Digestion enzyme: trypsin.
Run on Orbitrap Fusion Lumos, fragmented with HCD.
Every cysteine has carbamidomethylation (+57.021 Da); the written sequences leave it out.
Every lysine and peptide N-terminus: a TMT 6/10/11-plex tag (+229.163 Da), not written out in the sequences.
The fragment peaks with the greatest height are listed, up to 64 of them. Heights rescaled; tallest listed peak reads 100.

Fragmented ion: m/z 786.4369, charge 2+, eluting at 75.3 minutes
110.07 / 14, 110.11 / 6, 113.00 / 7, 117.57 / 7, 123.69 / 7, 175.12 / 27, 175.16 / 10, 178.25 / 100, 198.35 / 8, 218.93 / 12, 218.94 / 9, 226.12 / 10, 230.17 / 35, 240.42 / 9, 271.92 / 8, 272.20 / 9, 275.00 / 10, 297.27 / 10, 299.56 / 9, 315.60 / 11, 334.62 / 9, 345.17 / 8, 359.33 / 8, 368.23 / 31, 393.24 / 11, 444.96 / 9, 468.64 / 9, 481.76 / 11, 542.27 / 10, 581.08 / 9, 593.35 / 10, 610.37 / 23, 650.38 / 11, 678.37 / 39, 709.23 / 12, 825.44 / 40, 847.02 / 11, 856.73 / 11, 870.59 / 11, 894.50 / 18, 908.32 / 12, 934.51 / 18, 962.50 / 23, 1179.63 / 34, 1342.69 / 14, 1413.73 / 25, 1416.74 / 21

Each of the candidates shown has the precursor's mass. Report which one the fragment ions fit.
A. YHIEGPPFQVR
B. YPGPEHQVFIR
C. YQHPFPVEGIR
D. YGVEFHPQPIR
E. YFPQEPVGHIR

D, peptide YGVEFHPQPIR. Count the b and y ions that match: 3 for A, 3 for B, 3 for C, 9 for D and 3 for E.

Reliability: confident, 99%
Assignments:
175.12 → y1
610.37 → y5
894.50 → y7
1179.63 → y10
393.24 → b1
678.37 → b4
825.44 → b5
962.50 → b6
481.76 → b6++
368.23 → y3-NH3
593.35 → y5-NH3
650.38 → a4
934.51 → a6
110.07 → imm(H)
230.17 → cleaved tag